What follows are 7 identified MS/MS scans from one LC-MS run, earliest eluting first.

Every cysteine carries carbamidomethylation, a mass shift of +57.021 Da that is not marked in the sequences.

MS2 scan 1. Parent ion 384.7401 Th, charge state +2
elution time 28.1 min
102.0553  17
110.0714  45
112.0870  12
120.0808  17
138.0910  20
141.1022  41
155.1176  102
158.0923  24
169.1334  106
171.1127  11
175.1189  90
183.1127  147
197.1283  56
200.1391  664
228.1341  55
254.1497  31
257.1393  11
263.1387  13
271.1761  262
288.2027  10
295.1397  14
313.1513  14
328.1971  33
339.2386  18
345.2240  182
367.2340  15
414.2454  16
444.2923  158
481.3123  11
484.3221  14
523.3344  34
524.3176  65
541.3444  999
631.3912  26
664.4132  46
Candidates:
  NLPVGLR (0.99)
Elemental formula: C34H61N11O9
Backbone bonds with an ion: 5 of 6
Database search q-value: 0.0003
Explained peaks: [(541.3444, "y5"), (200.1391, "a2"), (271.1761, "y5++"), (345.2240, "y3"), (444.2923, "y4"), (169.1334, "internal PV-CO"), (175.1189, "y1"), (524.3176, "y5-NH3"), (197.1283, "internal PV"), (228.1341, "b2"), (328.1971, "y3-NH3"), (254.1497, "internal PVG"), (158.0923, "y1-NH3"), (367.2340, "internal LPVG"), (112.0870, "immonium R-NH3"), (171.1127, "internal GL"), (288.2027, "y2")]

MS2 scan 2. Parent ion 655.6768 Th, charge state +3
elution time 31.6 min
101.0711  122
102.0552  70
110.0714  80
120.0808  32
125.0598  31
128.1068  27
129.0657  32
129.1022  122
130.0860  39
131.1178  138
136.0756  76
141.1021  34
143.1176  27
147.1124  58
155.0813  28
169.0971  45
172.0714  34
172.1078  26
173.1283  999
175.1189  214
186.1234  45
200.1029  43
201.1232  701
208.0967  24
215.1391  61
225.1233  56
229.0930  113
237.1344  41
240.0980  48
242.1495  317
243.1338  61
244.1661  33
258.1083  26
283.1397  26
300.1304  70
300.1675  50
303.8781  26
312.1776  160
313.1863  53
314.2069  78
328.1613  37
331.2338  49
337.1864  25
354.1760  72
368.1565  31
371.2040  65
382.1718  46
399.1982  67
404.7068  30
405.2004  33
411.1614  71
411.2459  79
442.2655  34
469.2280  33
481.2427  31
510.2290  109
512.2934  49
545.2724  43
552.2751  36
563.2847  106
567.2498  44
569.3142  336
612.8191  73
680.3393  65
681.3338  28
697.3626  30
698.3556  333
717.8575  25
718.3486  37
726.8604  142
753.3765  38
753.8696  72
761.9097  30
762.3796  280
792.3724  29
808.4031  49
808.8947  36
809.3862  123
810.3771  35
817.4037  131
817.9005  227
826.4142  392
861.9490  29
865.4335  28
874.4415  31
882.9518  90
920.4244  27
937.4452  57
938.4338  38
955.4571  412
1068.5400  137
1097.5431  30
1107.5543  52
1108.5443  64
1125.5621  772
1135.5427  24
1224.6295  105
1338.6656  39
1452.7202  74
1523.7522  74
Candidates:
  TVLQAGGNVGLEQEGTVHR (0.99)
Elemental formula: C82H137N27O29
Backbone bonds with an ion: 16 of 18
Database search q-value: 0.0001
Explained peaks: [(173.1283, "a2"), (1125.5621, "y10"), (201.1232, "b2"), (955.4571, "y8"), (826.4142, "y7"), (569.3142, "y5"), (698.3556, "y6"), (242.1495, "internal LQ"), (762.3796, "y15++"), (817.9005, "y16-NH3++"), (175.1189, "y1"), (312.1776, "y2"), (726.8604, "y14++"), (1068.5400, "y9"), (817.4037, "y16-H2O++"), (809.3862, "y7-NH3"), (101.0711, "immonium Q"), (229.0930, "internal GGN"), (563.2847, "y10++"), (1224.6295, "y11"), (882.9518, "y17++"), (110.0714, "immonium H"), (411.2459, "y3"), (314.2069, "b3"), (1523.7522, "y15"), (1452.7202, "y14"), (612.8191, "y11++"), (753.8696, "y15-NH3++"), (102.0552, "immonium E"), (300.1304, "internal AGGN"), (680.3393, "y6-H2O"), (1108.5443, "y10-NH3"), (215.1391, "internal LE-CO"), (243.1338, "internal LE"), (937.4452, "y8-H2O"), (225.1233, "internal LE-H2O"), (313.1863, "internal LQA"), (1107.5543, "y10-H2O"), (512.2934, "y4"), (808.4031, "y7-H2O"), (240.0980, "internal EQ-H2O"), (200.1029, "internal QA"), (237.1344, "internal VH"), (1338.6656, "y12"), (938.4338, "y8-NH3"), (753.3765, "y15-H2O++"), (718.3486, "y14-NH3++"), (328.1613, "internal GGNV"), (442.2655, "b4"), (172.0714, "internal GN"), (405.2004, "y7-NH3++"), (469.2280, "y8-H2O++"), (129.0657, "internal AG"), (874.4415, "y17-NH3++"), (404.7068, "y7-H2O++"), (681.3338, "y6-NH3"), (172.1078, "internal QA-CO"), (258.1083, "internal EQ"), (717.8575, "y14-H2O++")]

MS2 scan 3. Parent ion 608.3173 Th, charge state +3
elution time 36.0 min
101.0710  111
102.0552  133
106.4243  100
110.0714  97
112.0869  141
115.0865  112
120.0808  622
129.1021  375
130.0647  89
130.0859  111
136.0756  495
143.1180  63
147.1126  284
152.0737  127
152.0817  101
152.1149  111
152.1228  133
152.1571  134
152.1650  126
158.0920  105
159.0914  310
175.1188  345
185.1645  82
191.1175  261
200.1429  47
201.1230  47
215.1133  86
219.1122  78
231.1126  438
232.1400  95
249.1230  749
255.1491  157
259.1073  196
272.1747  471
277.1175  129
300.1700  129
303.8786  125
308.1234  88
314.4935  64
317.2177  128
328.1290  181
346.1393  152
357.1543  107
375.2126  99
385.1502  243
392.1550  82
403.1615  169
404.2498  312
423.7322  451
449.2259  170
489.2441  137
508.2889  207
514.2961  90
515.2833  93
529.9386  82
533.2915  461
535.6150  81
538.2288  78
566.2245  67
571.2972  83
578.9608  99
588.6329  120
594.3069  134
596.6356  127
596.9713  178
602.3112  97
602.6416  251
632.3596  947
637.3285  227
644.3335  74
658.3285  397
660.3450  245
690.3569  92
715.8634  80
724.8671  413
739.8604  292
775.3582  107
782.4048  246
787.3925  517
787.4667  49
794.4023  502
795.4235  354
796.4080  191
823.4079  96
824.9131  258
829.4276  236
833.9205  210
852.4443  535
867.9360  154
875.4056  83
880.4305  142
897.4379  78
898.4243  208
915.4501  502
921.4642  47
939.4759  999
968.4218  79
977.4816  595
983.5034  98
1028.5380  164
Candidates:
  AFRESVRPGWEYIGR (0.99)
Elemental formula: C83H123N25O22
Backbone bonds with an ion: 12 of 14
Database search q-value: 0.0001
Explained peaks: [(120.0808, "immonium F"), (977.4816, "y8"), (787.3925, "b13-H2O++"), (794.4023, "y13-NH3++"), (136.0756, "immonium Y"), (423.7322, "b7++"), (724.8671, "y12++"), (658.3285, "b11++"), (175.1188, "y1"), (159.0914, "immonium W"), (739.8604, "b12++"), (191.1175, "a2"), (824.9131, "b14++"), (602.6416, "precursor-NH3+++"), (660.3450, "y11++"), (829.4276, "b7-NH3"), (637.3285, "y5"), (508.2889, "y4"), (796.4080, "b13++"), (867.9360, "y14-NH3++"), (880.4305, "y7"), (112.0869, "immonium R-NH3"), (489.2441, "y8++"), (102.0552, "immonium E"), (158.0920, "y1-NH3"), (375.2126, "b3"), (983.5034, "b9-NH3"), (602.3112, "precursor-H2O+++"), (823.4079, "y6"), (232.1400, "y2"), (690.3569, "b6"), (215.1133, "y2-NH3"), (535.6150, "y13+++"), (715.8634, "y12-H2O++"), (219.1122, "b2")]
Further peaks fit a co-eluting peptide: EFSGYVESGLK (2+), giving y1 147.1126, b2 277.1175, y3 317.2177, y4 404.2498, y5 533.2915, y6 632.3596, y7 795.4235, y8 852.4443, y9 939.4759

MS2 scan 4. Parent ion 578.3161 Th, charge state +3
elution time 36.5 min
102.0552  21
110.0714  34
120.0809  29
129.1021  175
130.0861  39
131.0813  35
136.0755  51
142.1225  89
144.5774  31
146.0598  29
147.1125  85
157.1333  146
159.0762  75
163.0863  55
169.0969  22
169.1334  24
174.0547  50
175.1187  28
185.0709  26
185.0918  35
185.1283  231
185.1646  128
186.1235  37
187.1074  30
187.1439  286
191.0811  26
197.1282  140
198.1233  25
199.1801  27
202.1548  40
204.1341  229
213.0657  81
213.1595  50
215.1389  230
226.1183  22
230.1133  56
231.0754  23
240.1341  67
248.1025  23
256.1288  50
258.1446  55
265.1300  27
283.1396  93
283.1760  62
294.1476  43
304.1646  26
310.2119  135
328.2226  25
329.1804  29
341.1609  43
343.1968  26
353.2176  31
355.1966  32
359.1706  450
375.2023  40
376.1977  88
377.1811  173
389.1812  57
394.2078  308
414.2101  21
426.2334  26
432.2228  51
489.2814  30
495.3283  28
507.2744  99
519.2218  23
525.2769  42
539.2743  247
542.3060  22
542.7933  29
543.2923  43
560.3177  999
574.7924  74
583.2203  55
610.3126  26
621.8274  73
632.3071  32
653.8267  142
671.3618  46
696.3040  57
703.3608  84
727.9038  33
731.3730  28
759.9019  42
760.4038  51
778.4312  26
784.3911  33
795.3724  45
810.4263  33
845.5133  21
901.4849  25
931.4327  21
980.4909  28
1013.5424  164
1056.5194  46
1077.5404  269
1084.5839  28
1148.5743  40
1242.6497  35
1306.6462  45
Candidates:
  ITLVSAAPGKVICEM[Oxidation]K (0.99)
Elemental formula: C75H133N19O23S2
Backbone bonds with an ion: 13 of 15
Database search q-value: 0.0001
Explained peaks: [(187.1439, "a2"), (1077.5404, "y9"), (539.2743, "y9++"), (215.1389, "b2"), (129.1021, "y1-H2O"), (1013.5424, "y9-CH4SO"), (653.8267, "y12++"), (197.1282, "b2-H2O"), (310.2119, "b3-H2O"), (507.2744, "y9-CH4SO++"), (147.1125, "y1"), (703.3608, "y13++"), (574.7924, "y10++"), (621.8274, "y12-CH4SO++"), (240.1341, "internal AAP"), (283.1760, "internal PGK"), (389.1812, "y6-H2O++"), (696.3040, "y5"), (230.1133, "internal SAA"), (258.1446, "internal VSA"), (583.2203, "y4"), (760.4038, "y14++ isotope"), (671.3618, "y13-CH4SO++"), (1306.6462, "y12"), (795.3724, "y6"), (294.1476, "y2"), (759.9019, "y14++"), (1148.5743, "y10"), (130.0861, "y1-NH3"), (1242.6497, "y12-CH4SO"), (727.9038, "y14-CH4SO++"), (810.4263, "y15++"), (632.3071, "y5-CH4SO"), (542.7933, "y10-CH4SO++"), (329.1804, "internal VSAA"), (980.4909, "y8"), (495.3283, "internal PGKVI"), (731.3730, "y6-CH4SO"), (1084.5839, "y10-CH4SO"), (778.4312, "y15-CH4SO++"), (610.3126, "y11++"), (328.2226, "b3"), (519.2218, "y4-CH4SO"), (226.1183, "internal APG"), (102.0552, "immonium E")]

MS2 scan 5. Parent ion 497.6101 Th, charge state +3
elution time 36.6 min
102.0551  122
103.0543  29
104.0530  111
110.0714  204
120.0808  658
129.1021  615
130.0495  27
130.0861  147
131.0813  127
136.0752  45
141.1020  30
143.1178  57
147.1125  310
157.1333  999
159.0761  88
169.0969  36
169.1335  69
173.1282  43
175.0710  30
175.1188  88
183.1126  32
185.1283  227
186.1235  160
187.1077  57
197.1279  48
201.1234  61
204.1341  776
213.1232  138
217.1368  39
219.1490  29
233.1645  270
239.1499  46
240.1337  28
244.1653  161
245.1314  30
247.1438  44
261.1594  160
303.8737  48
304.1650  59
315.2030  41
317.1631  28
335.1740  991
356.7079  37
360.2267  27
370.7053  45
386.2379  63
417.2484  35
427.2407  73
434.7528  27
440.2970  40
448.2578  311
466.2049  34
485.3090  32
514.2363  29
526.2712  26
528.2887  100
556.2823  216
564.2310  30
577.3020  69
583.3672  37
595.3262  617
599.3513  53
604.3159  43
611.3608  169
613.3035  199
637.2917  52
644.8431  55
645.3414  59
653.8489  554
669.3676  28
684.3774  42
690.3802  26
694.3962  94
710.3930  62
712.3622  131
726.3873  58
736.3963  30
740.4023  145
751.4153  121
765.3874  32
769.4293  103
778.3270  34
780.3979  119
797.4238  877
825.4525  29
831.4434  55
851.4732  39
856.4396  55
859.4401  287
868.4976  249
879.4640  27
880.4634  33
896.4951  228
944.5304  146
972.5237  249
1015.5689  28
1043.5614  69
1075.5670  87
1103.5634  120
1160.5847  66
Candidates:
  AIVRGNEGVFIMGK (0.99)
Elemental formula: C66H111N19O18S
Backbone bonds with an ion: 12 of 13
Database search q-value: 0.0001
Explained peaks: [(157.1333, "a2"), (335.1740, "y3"), (797.4238, "b8"), (204.1341, "y2"), (120.0808, "immonium F"), (595.3262, "y5"), (129.1021, "y1-H2O"), (653.8489, "y12++"), (448.2578, "y4"), (147.1125, "y1"), (233.1645, "internal FI-CO"), (868.4976, "a9"), (896.4951, "b9"), (185.1283, "b2"), (611.3608, "b6"), (186.1235, "y2-H2O"), (261.1594, "internal FI"), (130.0861, "y1-NH3"), (740.4023, "b7"), (102.0551, "immonium E"), (751.4153, "y7"), (780.3979, "b8-NH3"), (104.0530, "immonium M"), (769.4293, "a8"), (694.3962, "y6"), (427.2407, "internal VRGN"), (1043.5614, "b10"), (710.3930, "y13++"), (304.1650, "internal GVF"), (645.3414, "y12-NH3++"), (187.1077, "y2-NH3"), (644.8431, "y12-H2O++"), (370.7053, "b7++"), (247.1438, "internal VF"), (604.3159, "y11++"), (440.2970, "b4"), (217.1368, "internal IM-CO"), (583.3672, "a6"), (417.2484, "internal GVFI"), (880.4634, "y8"), (245.1314, "internal IM"), (219.1490, "internal VF-CO"), (1015.5689, "a10"), (317.1631, "y3-H2O"), (360.2267, "internal VFI"), (879.4640, "b9-NH3")]

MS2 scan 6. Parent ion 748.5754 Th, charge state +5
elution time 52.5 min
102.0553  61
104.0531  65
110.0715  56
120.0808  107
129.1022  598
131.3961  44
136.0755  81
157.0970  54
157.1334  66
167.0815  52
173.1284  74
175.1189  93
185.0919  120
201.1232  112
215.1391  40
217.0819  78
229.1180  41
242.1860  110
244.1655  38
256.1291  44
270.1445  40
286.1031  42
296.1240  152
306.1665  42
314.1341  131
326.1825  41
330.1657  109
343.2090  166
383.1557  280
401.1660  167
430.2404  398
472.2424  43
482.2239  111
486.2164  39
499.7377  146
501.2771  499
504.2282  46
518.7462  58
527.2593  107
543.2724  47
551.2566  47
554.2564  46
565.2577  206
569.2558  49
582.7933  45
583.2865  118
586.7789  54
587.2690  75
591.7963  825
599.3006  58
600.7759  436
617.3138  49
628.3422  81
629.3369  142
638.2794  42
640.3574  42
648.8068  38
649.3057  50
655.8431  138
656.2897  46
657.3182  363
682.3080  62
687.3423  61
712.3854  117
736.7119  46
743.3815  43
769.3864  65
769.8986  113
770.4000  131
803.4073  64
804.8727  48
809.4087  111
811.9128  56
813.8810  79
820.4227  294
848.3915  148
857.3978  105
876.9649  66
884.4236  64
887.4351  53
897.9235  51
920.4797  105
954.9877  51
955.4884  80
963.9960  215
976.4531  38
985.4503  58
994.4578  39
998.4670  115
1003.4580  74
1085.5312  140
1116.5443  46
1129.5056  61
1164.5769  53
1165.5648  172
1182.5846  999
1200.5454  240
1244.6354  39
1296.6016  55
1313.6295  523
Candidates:
  KHNLFEDNMALPSESVSSLTDLKPPTGSNQASPAR (0.99)
Elemental formula: C159H256N46O56S
Backbone bonds with an ion: 24 of 34
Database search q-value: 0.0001
Explained peaks: [(1182.5846, "y12"), (591.7963, "y12++"), (1313.6295, "b11"), (501.2771, "y5"), (600.7759, "b10++"), (430.2404, "y4"), (657.3182, "b11++"), (820.4227, "y16++"), (1200.5454, "b10"), (963.9960, "y19++"), (565.2577, "b9++"), (1165.5648, "y12-NH3"), (401.1660, "internal PSES"), (343.2090, "y3"), (296.1240, "internal PSE-H2O"), (848.3915, "b15-H2O++"), (499.7377, "b8++"), (629.3369, "y6"), (1085.5312, "y11"), (655.8431, "y13++"), (770.4000, "y15++ isotope"), (314.1341, "internal PSE"), (185.0919, "internal PS"), (583.2865, "y12-NH3++"), (712.3854, "y14++"), (998.4670, "b8"), (769.8986, "y15++"), (201.1232, "internal SL"), (809.4087, "y24+++"), (242.1860, "internal LK"), (330.1657, "internal LTD"), (120.0808, "immonium F"), (857.3978, "b15++"), (920.4797, "y18++"), (175.1189, "y1"), (955.4884, "y19-NH3++"), (813.8810, "b14++"), (217.0819, "internal SE"), (587.2690, "internal PSESVS"), (173.1284, "internal SL-CO"), (876.9649, "y17++"), (104.0531, "immonium M"), (884.4236, "b7"), (1129.5056, "b9"), (102.0553, "immonium E"), (985.4503, "b18-NH3++"), (110.0715, "immonium H"), (811.9128, "y16-NH3++"), (1296.6016, "b11-NH3"), (157.0970, "internal PS-CO"), (887.4351, "y9"), (1164.5769, "y12-H2O"), (167.0815, "internal PS-H2O"), (897.9235, "b16-H2O++"), (954.9877, "y19-H2O++"), (649.3057, "b11-NH3++ isotope"), (804.8727, "b14-H2O++"), (543.2724, "y11++"), (554.2564, "internal PPTGSN"), (582.7933, "y12-H2O++"), (256.1291, "internal PTG"), (743.3815, "y7"), (306.1665, "y6-H2O++"), (640.3574, "b5"), (326.1825, "y3-NH3"), (229.1180, "internal DL"), (215.1391, "internal LT"), (648.8068, "b11-NH3++")]

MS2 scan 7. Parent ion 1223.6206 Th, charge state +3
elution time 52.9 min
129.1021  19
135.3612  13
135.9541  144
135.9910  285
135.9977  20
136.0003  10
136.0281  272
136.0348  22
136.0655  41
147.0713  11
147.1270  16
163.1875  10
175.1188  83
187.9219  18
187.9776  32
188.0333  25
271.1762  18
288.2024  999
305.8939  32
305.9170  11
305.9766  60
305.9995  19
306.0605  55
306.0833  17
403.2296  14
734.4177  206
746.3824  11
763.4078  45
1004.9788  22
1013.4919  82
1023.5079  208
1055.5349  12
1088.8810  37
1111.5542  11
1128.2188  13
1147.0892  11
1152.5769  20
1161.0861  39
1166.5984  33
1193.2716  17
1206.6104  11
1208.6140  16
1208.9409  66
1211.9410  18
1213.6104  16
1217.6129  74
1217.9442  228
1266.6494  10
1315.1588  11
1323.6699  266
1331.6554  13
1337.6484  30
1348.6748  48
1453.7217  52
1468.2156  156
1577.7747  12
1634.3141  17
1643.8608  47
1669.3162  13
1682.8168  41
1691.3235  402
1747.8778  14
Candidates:
  FKETTRPFSNECLGTTRPVVPIDSSDFALDIR (0.90)
Elemental formula: C161H254N44O52S
Backbone bonds with an ion: 13 of 31
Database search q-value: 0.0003
Explained peaks: [(288.2024, "y2"), (1691.3235, "b30++"), (1323.6699, "b23++"), (1217.9442, "precursor-NH3+++"), (1023.5079, "y9"), (734.4177, "y6"), (1468.2156, "b26++"), (175.1188, "y1"), (1013.4919, "b17++"), (1217.6129, "precursor-H2O+++"), (1453.7217, "y26++"), (1348.6748, "y12"), (1643.8608, "y15"), (763.4078, "b6"), (1682.8168, "b30-NH3++"), (1161.0861, "b20++"), (1088.8810, "y29+++"), (1166.5984, "y21++"), (1337.6484, "b11"), (1004.9788, "b17-NH3++"), (1152.5769, "b20-NH3++"), (271.1762, "y2-NH3"), (1208.6140, "b10"), (403.2296, "y3"), (1747.8778, "b31++"), (1331.6554, "y24++"), (746.3824, "b6-NH3"), (1111.5542, "b19++"), (1315.1588, "b23-NH3++")]

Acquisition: The sample analysed here came from Homo sapiens. Experimental condition: material: right atrium biopsy; clinical group: mitral valve regurgitation; fraction: 4. Enzyme: trypsin. The instrument was Q Exactive, and the fragmentation method was HCD.